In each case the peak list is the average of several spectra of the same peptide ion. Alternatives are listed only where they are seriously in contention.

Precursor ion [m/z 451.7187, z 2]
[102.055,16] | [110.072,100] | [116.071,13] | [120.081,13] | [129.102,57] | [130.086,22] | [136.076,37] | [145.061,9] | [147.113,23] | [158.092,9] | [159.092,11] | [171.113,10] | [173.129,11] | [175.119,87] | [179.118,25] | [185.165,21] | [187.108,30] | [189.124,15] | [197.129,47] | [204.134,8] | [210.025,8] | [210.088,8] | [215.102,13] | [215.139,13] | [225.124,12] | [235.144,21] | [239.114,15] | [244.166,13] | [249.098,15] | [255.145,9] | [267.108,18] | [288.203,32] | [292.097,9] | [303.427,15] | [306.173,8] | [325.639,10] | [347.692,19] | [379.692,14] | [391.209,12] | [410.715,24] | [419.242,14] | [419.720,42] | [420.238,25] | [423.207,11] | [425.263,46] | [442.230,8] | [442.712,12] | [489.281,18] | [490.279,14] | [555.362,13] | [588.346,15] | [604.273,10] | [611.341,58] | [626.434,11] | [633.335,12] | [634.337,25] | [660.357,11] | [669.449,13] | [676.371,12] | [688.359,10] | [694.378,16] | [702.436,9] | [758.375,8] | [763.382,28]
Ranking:
#1 GSM[+15.9949]WHIR: 0.99
Chemical formula: C39H59N13O10S
Intensity explained: 39%
Fragment ions: y1 (175.12), y2 (288.20), y3 (425.26), y4 (611.34), y4^2 (306.17), y5 (758.38), y5^2 (379.69), y6^2 (423.21), b2 (145.06), b3 (292.10), y1-NH3 (158.09), y5-CH4SO (694.38), y5-CH4SO^2 (347.69), y6-CH4SO^2 (391.21), precursor-CH4SO^2 (419.72), precursor-H2O^2 (442.71), imm(H) (110.07), imm(W) (159.09)

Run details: Source organism: Escherichia coli. Fragmentation was carried out by HCD.